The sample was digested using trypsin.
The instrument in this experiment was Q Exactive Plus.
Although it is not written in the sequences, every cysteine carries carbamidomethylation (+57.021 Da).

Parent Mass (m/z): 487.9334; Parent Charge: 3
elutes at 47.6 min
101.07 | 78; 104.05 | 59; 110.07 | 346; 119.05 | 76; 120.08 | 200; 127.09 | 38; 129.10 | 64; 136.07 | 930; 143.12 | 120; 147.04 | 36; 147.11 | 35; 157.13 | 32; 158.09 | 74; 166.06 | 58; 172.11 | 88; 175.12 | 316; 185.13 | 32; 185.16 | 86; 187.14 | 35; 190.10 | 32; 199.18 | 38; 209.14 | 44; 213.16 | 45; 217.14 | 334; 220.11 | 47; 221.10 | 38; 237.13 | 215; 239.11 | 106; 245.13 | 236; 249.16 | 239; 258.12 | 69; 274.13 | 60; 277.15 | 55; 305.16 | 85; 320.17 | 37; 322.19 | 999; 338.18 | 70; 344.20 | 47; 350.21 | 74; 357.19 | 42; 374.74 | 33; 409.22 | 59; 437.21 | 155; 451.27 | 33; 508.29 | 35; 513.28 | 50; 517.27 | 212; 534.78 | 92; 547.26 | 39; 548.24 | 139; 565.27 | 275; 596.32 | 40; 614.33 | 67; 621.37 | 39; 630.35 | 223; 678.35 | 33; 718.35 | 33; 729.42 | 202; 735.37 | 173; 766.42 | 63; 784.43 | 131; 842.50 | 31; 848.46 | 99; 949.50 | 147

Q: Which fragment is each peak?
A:
175.12	y1 +R
322.19	y2 +F
437.21	y3 +D
565.27	y4 +Q
678.35	y5 +I
735.37	y6 +G
848.46	y7 +L
949.50	y8 +T
277.15	b2 +YL
513.28	b4 +VH
614.33	b5 +T
784.43	b7 +LG
158.09	y1-NH3
305.16	y2-NH3
547.26	y4-H2O
548.24	y4-NH3
274.13	y4-H2O(2+)
718.35	y6-NH3
534.78	y9-H2O(2+)
596.32	b5-H2O
766.42	b7-H2O
249.16	a2
185.16	internal-LV-CO
209.14	internal-VH-CO
213.16	internal-LV
221.10	internal-HT-H2O
237.13	internal-VH
239.11	internal-HT
320.17	internal-VHT-H2O
338.18	internal-VHT
350.21	internal-LVH
409.22	internal-HTLG
101.07	imm(Q)
110.07	imm(H)
120.08	imm(F)
136.07	imm(Y)

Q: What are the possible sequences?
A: YLVHTLGIQDFR (99%)

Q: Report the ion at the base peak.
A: The peak at m/z 322.19 is the ion y2, which here means the last 2 residues (FR), charge 1+.

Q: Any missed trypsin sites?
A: No, none.

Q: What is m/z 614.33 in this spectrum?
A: m/z 614.33 corresponds to b5, i.e. the first 5 residues (YLVHT), charge 1+.